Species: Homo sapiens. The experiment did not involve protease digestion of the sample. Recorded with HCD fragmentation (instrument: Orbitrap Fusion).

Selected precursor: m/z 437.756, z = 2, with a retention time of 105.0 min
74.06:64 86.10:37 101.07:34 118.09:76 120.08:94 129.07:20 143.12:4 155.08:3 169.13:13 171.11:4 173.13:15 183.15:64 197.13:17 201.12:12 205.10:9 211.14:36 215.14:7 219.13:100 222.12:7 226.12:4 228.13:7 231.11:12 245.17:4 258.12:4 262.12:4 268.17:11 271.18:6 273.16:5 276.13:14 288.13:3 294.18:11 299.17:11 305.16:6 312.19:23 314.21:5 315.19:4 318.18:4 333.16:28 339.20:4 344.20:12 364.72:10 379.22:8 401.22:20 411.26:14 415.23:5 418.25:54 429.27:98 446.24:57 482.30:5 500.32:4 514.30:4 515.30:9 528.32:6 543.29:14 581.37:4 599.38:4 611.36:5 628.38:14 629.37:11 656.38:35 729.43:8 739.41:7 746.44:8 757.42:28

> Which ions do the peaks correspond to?
74.06: immonium T
86.10: immonium L/I
101.07: a2
118.09: y1
120.08: immonium F
129.07: b2
143.12: internal-GL-CO
171.11: internal-GL
183.15: internal-LP-CO
197.13: internal-IT-H2O
201.12: y2-H2O
205.10: internal-FG
211.14: internal-LP
215.14: internal-IT
219.13: y2
258.12: b3-H2O
268.17: internal-GLP
276.13: b3
294.18: internal-PIT-H2O
305.16: a4
312.19: internal-PIT
314.21: y3-H2O
318.18: internal-FGL
333.16: b4
411.26: y4-H2O
415.23: internal-FGLP
418.25: a5
429.27: y4
446.24: b5
515.30: a6
543.29: b6
581.37: y6-H2O
599.38: y6
628.38: a7
656.38: b7
729.43: a8
739.41: b8-H2O
746.44: y7
757.42: b8

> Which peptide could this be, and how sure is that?
GAFGLPITV (99%)

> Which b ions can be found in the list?
b2, b3, b4, b5, b6, b7 and b8.

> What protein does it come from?
Glutathione S-transferase kappa 1 (GSTK1, Q9Y2Q3), residues 179 to 187.

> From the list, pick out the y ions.
y1, y2, y4, y6 and y7.